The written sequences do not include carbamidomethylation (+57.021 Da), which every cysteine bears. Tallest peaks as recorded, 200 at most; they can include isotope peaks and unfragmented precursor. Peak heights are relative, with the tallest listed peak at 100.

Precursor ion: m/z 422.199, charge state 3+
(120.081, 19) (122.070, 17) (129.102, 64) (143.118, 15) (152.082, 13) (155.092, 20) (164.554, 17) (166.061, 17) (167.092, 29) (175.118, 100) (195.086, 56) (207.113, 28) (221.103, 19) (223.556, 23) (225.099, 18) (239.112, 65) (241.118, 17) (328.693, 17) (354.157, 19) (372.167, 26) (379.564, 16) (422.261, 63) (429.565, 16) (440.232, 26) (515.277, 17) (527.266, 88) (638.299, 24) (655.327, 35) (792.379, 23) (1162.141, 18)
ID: THSFHQSQHR (confidence 99%)
Mods: none | Elemental formula: C53H77N21O16 | Theoretical neutral mass: 1263.5857 Da | Intensity explained: 50% | Bonds covered: 6 of 9 | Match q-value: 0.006 | Protein match: Periphilin-1 (Pphln1, Q8K2H1) | Species: Mus musculus
Assigned peaks:
immonium F: 120.081
y(1): 175.118
b(2)-18: 221.103
int. HS: 225.099
b(2): 239.112
int. HSF-18: 354.157
int. HSF: 372.167
y(3): 440.232
y(4): 527.266
y(5)-17: 638.299
y(5): 655.327
y(6): 792.379

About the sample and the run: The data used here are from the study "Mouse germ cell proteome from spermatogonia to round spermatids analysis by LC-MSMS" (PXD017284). The sample derives from Mus musculus. Recorded for this sample: material: male germ cells; fraction: fraction 5. Digestion protease: trypsin. Instrument used: Q Exactive HF. Fragmentation used: HCD.